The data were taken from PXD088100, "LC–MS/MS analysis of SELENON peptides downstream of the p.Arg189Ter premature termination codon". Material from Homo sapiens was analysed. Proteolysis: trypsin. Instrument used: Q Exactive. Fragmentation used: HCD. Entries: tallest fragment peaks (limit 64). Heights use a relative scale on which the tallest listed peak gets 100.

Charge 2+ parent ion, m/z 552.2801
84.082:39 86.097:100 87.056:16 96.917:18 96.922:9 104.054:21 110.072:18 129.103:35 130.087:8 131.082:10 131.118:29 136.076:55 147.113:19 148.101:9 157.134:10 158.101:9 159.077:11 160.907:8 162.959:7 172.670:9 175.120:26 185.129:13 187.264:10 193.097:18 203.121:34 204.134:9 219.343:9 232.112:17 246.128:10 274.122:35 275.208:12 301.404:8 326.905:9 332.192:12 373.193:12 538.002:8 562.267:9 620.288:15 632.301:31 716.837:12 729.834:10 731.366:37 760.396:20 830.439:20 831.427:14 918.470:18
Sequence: IC(cam)VVGENGAGK 99%
Modified residues: carbamidomethylation on C2
Monoisotopic mass: 1102.5441 Da
Error: +1.4 ppm
Matched intensity: 44%
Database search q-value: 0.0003
Source protein: ATP-binding cassette sub-family F member 3 (ABCF3, Q9NUQ8)
Protein's organism: Homo sapiens
Precursor neutral mass: 1102.546 Da
Fragment annotation:
86.097 → Imm-L/I
84.082 → Imm-K-NH3
731.366 → y8
274.122 → b2
129.103 → y1-H2O
632.301 → y7
830.439 → y9
147.113 → y1
87.056 → Imm-N
373.193 → b3
332.192 → y4
246.128 → a2
204.134 → y2
130.087 → y1-NH3